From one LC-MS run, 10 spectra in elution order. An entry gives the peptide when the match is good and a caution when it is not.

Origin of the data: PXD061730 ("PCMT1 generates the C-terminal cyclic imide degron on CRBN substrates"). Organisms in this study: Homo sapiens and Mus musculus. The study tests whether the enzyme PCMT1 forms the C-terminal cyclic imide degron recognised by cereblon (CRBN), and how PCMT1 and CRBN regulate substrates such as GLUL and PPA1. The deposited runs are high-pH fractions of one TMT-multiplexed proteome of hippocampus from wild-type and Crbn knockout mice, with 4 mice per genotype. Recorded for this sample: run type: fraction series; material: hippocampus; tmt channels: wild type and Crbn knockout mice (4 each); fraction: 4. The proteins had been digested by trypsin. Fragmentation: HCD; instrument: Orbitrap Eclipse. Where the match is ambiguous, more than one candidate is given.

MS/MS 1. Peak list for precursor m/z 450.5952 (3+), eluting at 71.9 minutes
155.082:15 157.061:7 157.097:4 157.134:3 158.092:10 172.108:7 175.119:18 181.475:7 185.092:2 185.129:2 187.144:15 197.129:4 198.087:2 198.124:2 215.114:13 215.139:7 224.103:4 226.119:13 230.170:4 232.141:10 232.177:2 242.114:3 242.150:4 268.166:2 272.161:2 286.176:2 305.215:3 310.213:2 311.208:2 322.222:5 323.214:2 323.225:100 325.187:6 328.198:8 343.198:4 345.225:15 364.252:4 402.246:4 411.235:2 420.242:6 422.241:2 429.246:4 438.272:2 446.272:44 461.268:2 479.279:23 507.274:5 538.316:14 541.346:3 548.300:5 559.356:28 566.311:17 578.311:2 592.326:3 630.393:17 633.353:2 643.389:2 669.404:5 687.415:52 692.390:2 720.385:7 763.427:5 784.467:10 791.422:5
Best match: (+304.21)-SSSPGALTLGR, 99%
Molecular formula: C51[13C]7H101N15[15N]2O19 | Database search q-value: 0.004 | Residues whose order the peaks leave open: S1-S2
Labelled peaks: 687.42: y7, 446.27: y4, 559.36: y5, 479.28: b2, 175.12: y1, 630.39: y6, 566.31: b3, 155.08: internal PG, 345.23: y3, 187.14: internal LT-28, 538.32: a3, 215.11: y2-17, 226.12: internal PGA, 158.09: y1-17, 232.14: y2, 784.47: y8, 328.20: y3-17, 215.14: internal LT, 720.39: b5, 791.42: b6, 669.40: y7-18, 763.43: a6, 548.30: b3-18, 429.25: y4-17, 343.20: internal GALT, 364.25: a1, 157.10: internal SP-28, 224.10: internal SPG-18, 197.13: internal LT-18, 242.15: internal GAL, 157.13: internal AL-28, 305.22: cleaved tag, 242.11: internal SPG, 541.35: y5-18, 185.09: internal SP, 286.18: internal ALT, 268.17: internal ALT-18, 185.13: internal AL, 461.27: b2-18, 692.39: a5, 272.16: internal TLG

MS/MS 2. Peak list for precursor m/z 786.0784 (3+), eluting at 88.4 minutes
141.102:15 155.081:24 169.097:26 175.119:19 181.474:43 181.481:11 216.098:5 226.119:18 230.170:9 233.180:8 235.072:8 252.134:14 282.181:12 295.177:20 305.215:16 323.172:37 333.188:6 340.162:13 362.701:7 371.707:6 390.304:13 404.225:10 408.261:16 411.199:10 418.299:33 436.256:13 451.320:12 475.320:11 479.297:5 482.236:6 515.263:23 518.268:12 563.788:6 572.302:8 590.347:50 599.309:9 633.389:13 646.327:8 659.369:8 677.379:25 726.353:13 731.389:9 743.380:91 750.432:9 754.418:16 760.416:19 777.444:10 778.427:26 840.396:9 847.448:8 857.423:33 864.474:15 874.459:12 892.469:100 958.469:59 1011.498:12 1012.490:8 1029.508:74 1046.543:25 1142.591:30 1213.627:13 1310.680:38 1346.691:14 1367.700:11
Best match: (+304.21)-IGN(+0.98)STNPGPALATNPQNAASR, 99%
Molecular formula: C92[13C]7H163N29[15N]2O35 | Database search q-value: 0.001 | Residues whose order the peaks leave open: A19-S20
Labelled peaks: 892.47: b6, 743.38: y7, 1029.51: y10, 958.47: y9, 590.35: b3, 1310.68: y13, 323.17: internal PGPA, 418.30: b1, 857.42: y8, 1142.59: y11, 778.43: b5, 169.10: internal PA, 1046.54: b8, 677.38: b4, 155.08: internal PG, 515.26: y10^2, 760.42: b5-18, 175.12: y1, 226.12: internal PQ, 305.22: cleaved tag, 864.47: a6, 141.10: internal PA-28, 252.13: internal PGP, 1213.63: y12, 340.16: internal NPQ, 436.26: internal PGPAL, 390.30: a1, 726.35: y7-17, 874.46: b6-18, 1011.50: y10-18, 518.27: y5, 282.18: internal PAL, 1367.70: y14, 475.32: b2, 404.23: y4, 411.20: internal PQNA, 750.43: a5, 840.40: y8-17, 1012.49: y10-17, 659.37: b4-18, 646.33: y6, 333.19: y3, 482.24: internal PQNAA, 216.10: internal TN

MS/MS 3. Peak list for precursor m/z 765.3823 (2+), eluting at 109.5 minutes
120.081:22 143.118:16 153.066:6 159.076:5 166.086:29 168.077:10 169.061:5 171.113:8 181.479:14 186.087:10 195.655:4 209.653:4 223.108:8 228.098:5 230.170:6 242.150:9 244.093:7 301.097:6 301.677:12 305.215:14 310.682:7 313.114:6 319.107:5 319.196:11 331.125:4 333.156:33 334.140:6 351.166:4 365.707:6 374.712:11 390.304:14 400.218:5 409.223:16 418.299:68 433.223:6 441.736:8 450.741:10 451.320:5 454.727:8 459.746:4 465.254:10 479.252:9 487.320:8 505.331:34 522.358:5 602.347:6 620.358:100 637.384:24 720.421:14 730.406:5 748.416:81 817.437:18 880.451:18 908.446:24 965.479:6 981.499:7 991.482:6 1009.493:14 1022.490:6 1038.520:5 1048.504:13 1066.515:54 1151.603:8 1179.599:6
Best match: (+304.21)-LSDQC(+57.02)TGLQGF, 99%
Molecular formula: C59[13C]7H105N15[15N]2O22S | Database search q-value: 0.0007 | Residues whose order the peaks leave open: none
Labelled peaks: 620.36: b3, 748.42: b4, 418.30: b1, 1066.52: b7, 505.33: b2, 333.16: y3-18, 166.09: y1, 908.45: b5, 120.08: imm(F), 880.45: a5, 143.12: internal GL-28, 720.42: a4, 390.30: a1, 1009.49: b6, 305.22: cleaved tag, 1048.50: b7-18, 186.09: internal QG, 242.15: internal LQ, 1151.60: a8, 223.11: y2, 171.11: internal GL, 487.32: b2-18, 244.09: internal DQ, 981.50: a6, 334.14: y3-17, 602.35: b3-18, 301.10: internal C(+57.02)TG-18, 1179.60: b8, 991.48: b6-18, 313.11: internal SDQ-18, 159.08: internal TG, 400.22: internal TGLQ, 1038.52: a7, 319.11: internal C(+57.02)TG, 730.41: b4-18, 351.17: y3, 331.13: internal SDQ

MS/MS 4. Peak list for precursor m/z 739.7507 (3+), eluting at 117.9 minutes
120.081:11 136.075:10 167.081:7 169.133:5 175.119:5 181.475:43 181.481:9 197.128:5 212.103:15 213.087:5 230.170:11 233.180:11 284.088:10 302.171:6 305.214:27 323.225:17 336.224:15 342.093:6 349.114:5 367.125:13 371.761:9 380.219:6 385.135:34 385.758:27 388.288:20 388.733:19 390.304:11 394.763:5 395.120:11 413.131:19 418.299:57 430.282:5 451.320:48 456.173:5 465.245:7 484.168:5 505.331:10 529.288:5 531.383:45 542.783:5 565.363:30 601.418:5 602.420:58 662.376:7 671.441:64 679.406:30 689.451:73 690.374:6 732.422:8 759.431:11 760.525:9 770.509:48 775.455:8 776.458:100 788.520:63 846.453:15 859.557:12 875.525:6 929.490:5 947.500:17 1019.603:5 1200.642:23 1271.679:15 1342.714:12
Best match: (+304.21)-LIASVADD(-18.01)EAAVPNNK(+304.21), 35% or (+304.21)-LIASVAD(-18.01)DEAAVPNNK(+304.21), 35% or (+304.21)-LIASVADDE(-18.01)AAVPNNK(+304.21), 20%
Positional isomers that this scan does not fully resolve.
Labelled peaks (best match): 776.46: y4, 689.45: b4, 671.44: b4-18, 788.52: b5, 602.42: b3, 418.30: b1, 770.51: b5-18, 451.32: y1, 531.38: b2, 565.36: y2, 679.41: y3, 305.21: cleaved tag, 1200.64: b9, 388.73: y4^2, 413.13: internal ADD(-18.01)E, 1271.68: b10, 212.10: internal PN, 1342.71: b11, 859.56: b6, 390.30: a1, 759.43: y4-17, 284.09: internal ADD(-18.01), 760.53: a5, 662.38: y3-17, 875.53: y5, 380.22: y4-17^2, 342.09: internal DD(-18.01)E, 169.13: internal VP-28, 197.13: internal VP

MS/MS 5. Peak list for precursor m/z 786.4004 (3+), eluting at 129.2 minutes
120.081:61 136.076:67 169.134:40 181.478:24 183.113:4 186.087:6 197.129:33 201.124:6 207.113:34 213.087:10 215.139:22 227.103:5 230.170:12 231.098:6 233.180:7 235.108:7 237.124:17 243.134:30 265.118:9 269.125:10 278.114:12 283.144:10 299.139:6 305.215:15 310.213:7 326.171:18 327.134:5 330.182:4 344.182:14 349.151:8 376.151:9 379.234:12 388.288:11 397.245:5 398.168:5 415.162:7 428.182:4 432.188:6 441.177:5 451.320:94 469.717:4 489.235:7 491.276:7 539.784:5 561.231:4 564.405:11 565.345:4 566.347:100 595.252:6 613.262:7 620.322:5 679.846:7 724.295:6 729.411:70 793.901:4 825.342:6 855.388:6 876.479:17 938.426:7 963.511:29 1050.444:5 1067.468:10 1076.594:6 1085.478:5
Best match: LETYYNATEPVISFYDK(+304.21), 99%
Molecular formula: C104[13C]7H162N20[15N]2O34 | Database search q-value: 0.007 | Residues whose order the peaks leave open: L1-E2, Y4-A7, T8-E9, P10-V11
Labelled peaks: 566.35: y2, 451.32: y1, 729.41: y3, 136.08: imm(Y), 120.08: imm(F), 169.13: internal PV-28, 207.11: internal SF-28, 197.13: internal PV, 243.13: b2, 963.51: y5, 215.14: a2, 326.17: b3-18, 876.48: y4, 237.12: internal TY-28, 305.22: cleaved tag, 344.18: b3, 278.11: internal YN, 1067.47: b9-18, 213.09: internal ET-18, 265.12: internal TY, 349.15: internal YNA, 235.11: internal SF, 489.24: b4-18, 310.21: internal PVI, 938.43: b8-18, 855.39: b7, 186.09: internal NA, 1076.59: y6, 231.10: internal ET, 299.14: internal YY-28, 201.12: internal IS, 397.25: internal PVIS, 441.18: internal YYN, 227.10: internal EP, 327.13: internal YY, 1085.48: b9, 183.11: internal IS-18, 428.18: internal TYY

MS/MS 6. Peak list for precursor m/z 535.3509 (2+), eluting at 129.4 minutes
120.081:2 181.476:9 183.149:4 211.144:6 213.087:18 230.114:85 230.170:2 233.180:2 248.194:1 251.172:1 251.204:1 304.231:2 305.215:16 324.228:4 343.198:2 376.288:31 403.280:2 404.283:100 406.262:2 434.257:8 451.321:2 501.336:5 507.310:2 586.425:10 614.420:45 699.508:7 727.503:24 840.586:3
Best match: (+304.21)-VPLLLPN, 95%
Molecular formula: C45[13C]7H89N9[15N]2O12 | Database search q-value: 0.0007 | Residues whose order the peaks leave open: P6-N7
Labelled peaks: 404.28: b1, 230.11: y2, 614.42: b3, 376.29: a1, 727.50: b4, 213.09: y2-17, 305.22: cleaved tag, 586.43: a3, 699.51: a4, 211.14: internal PL, 501.34: b2, 324.23: internal PLL, 183.15: internal PL-28, 840.59: b5, 343.20: y3

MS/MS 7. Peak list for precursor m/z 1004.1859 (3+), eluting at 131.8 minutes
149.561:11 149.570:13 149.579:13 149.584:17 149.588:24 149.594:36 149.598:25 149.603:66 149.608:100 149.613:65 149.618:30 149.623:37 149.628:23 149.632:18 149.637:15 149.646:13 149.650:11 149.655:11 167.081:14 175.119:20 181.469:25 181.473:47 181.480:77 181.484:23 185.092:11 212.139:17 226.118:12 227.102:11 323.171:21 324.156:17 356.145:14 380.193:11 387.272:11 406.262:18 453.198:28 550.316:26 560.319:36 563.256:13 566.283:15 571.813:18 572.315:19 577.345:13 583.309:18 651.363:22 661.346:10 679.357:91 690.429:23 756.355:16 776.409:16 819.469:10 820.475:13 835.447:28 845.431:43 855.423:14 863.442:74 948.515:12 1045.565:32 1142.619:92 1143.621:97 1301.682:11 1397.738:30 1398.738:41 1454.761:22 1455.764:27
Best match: (+304.21)-TGSEPSPPQGGGSLGPSAPPEEIW(+3.99)VLR, 90%
Molecular formula: C126[13C]7H209N33[15N]2O44 | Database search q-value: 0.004 | Residues whose order the peaks leave open: G2-S3, P7-L14, P16-A18, V25-L26
Labelled peaks: 1143.62: y9 13C, 1142.62: y9, 679.36: b4, 863.44: b6, 845.43: b6-18, 1398.74: y12 13C, 560.32: y4-17, 1045.57: y8, 1397.74: y12, 835.45: a6, 453.20: internal PPEE, 1455.76: y13 13C, 550.32: b3, 690.43: y5, 651.36: a4, 1454.76: y13, 323.17: internal PPQ, 175.12: y1, 572.32: y9^2 13C, 571.81: y9^2, 406.26: b1, 324.16: internal PPE, 756.36: internal PPEEIW(+3.99), 776.41: b5, 566.28: internal PPEEI, 356.15: internal PEE, 577.35: y4, 948.52: y7, 387.27: y3, 380.19: internal PPQG, 819.47: y6, 661.35: b4-18

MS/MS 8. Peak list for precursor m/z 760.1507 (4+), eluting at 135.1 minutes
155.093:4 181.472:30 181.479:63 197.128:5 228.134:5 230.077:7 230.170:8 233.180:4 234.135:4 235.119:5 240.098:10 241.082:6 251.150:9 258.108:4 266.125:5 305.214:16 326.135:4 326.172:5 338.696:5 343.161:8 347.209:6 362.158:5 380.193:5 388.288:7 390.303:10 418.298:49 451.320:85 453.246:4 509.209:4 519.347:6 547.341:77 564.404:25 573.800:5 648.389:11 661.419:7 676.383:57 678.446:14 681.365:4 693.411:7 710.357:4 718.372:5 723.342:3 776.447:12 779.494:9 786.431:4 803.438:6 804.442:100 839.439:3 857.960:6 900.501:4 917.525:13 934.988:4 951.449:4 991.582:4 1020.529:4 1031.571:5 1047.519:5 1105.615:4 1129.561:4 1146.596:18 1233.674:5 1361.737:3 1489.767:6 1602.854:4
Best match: (+304.21)-LEEQLNDLTELHQNEM(+15.99)TNLK(+304.21) selected as M+1, 95%
Molecular formula: C117[13C]14H216N30[15N]4O45S | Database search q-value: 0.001 | Residues whose order the peaks leave open: L8-E10, H12-M16
Labelled peaks: 804.44: b4, 451.32: y1, 547.34: b2, 676.38: b3, 418.30: b1, 564.40: y2, 1146.60: b7, 305.21: cleaved tag, 678.45: y3, 917.53: b5, 776.45: a4, 648.39: a3, 240.10: internal EQ-18, 390.30: a1, 779.49: y4, 251.15: internal LH, 343.16: internal LND, 230.08: internal ND, 661.42: y3-17, 1489.77: b10, 519.35: a2, 228.13: internal LN, 266.13: internal HQ, 380.19: internal ELH, 1047.52: b15-17^2, 1031.57: b6, 1233.67: y8-64, 786.43: b4-18, 258.11: internal EQ, 900.50: b5-17, 509.21: internal HQNE, 1105.62: y7-64, 1602.85: b11

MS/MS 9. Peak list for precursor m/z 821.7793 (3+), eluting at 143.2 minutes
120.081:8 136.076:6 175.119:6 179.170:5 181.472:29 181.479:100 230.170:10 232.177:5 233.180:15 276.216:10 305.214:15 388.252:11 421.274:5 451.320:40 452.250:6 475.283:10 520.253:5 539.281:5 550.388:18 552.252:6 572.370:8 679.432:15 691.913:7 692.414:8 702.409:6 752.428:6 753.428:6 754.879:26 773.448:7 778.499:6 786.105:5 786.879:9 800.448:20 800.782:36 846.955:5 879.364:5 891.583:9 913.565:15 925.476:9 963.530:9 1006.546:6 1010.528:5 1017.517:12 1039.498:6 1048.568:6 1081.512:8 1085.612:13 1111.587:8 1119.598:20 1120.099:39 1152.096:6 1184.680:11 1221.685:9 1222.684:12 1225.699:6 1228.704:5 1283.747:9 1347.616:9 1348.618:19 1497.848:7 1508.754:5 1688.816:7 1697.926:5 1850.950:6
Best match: (+304.21)-M(+15.99)SINAEDVVVGDLVEVK(+304.21) plus a sodium ion in place of a proton (+21.982 Da), site not determined, 90%
Labelled peaks: 451.32: y1, 800.78: prec-64^3 13C, 800.45: prec-64^3, 550.39: y2, 305.21: cleaved tag, 679.43: y3, 1085.61: y7, 1017.52: b7-64, 1184.68: y8, 475.28: b2-64, 891.58: y5, 1283.75: y9, 692.41: y10^2 13C, 1081.51: b7, 691.91: y10^2, 1497.85: y11, 773.45: b5-64, 778.50: y4, 1006.55: y16^2, 452.25: b1, 702.41: b4-64, 1508.75: b12-64, 1697.93: y13, 539.28: b2

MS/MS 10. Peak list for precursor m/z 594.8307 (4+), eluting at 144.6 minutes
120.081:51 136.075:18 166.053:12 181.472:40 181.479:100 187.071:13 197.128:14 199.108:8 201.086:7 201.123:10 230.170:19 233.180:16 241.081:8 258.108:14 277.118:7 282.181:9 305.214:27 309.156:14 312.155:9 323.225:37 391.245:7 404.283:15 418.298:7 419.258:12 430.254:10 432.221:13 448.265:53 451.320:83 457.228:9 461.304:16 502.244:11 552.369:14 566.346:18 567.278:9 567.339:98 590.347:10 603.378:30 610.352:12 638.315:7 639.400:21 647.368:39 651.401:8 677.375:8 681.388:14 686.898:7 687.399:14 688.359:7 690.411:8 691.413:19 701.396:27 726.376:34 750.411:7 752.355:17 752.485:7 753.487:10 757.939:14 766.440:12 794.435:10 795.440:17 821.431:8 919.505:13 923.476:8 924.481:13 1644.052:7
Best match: (+304.21)-VGEGFEETLGEAVISTK(+304.21) selected as M+2, 50% or (+304.21)-VGEGFEETLGEAVLSTK(+304.21) selected as M+2, 50%
The sequence fits with Ile and with Leu.
Labelled peaks (best match): 451.32: y1, 120.08: imm(F), 647.37: b4, 305.21: cleaved tag, 639.40: y3, 795.44: b5 13C, 461.30: b2, 404.28: b1, 552.37: y2, 258.11: internal GEA, 924.48: b6 13C, 766.44: a5, 753.49: y4 13C, 590.35: b3, 794.44: b5, 923.48: b6, 752.49: y4